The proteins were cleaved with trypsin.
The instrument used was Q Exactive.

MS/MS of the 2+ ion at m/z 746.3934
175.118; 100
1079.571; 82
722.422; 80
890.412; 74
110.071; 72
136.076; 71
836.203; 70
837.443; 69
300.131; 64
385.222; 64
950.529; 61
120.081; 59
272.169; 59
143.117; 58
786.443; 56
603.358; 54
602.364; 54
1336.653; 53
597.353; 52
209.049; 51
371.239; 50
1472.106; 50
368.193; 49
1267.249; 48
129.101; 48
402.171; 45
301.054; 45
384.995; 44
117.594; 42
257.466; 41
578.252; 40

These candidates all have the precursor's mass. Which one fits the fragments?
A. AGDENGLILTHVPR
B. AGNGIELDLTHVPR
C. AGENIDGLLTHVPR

Answer: B

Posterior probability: 99%
Marked peaks:
110.07: H immonium
175.12: y1
272.17: y2
300.13: b4
371.24: y3
722.42: y6
837.44: y7
950.53: y8
1079.57: y9